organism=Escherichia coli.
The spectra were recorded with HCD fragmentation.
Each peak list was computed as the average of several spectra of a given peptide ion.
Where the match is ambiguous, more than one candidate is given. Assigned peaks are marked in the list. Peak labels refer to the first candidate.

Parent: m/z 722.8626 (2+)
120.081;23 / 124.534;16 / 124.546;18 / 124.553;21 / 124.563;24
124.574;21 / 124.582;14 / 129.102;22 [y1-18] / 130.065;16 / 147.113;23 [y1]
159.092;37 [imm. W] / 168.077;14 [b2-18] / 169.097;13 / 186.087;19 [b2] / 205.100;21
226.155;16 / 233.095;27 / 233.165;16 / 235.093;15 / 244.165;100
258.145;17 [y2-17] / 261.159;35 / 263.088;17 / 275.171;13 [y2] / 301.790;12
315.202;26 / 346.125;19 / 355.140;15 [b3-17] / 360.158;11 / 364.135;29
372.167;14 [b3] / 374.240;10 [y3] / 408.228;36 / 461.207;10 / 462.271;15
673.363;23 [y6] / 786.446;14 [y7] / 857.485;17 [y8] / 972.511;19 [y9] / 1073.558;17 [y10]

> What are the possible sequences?
QGWTDAINNAVQK, high

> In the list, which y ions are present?
y1, y2, y3, y6, y7, y8, y9 and y10.

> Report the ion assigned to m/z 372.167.
What appears at m/z 372.167 is b3, namely the first 3 residues (QGW), charge 1+.

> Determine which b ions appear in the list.
b2 and b3.

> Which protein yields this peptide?
Multifunctional conjugation protein TraI (traI, P14565), residues 1451 to 1463.